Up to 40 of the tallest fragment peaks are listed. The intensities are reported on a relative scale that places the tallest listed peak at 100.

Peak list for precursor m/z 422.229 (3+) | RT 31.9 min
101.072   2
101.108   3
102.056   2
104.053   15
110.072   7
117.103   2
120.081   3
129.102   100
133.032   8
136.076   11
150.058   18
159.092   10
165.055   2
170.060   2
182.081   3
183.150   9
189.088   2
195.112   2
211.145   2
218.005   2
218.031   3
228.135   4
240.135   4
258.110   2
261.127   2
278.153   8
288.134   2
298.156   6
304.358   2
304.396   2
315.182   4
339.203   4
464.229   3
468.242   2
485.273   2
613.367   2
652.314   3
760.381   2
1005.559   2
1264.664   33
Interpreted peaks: [(101.072, "Imm-Q"), (101.108, "a1"), (102.056, "Imm-E"), (104.053, "Imm-M"), (150.058, "y1"), (159.092, "Imm-W"), (211.145, "b2-NH3"), (261.127, "y2-NH3"), (278.153, "y2"), (339.203, "b3-NH3"), (464.229, "y3"), (468.242, "b4-NH3"), (485.273, "b4"), (613.367, "b5"), (652.314, "y5"), (1264.664, "precursor")]
Putative IDs:
- KVQEKSTWKM	0.99
Bond coverage: 5 of 9
Taxon: Homo sapiens
Neutral mass: 1263.665 Da
Order not shown by the fragments: K1-E4, S6-T7

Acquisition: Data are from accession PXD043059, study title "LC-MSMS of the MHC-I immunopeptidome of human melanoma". The sample material stems from Homo sapiens. Recorded for this sample: extract: MHC class I immunoprecipitated peptides. These peptides were analyzed without prior protease digestion. The peptides were measured on orbitrap.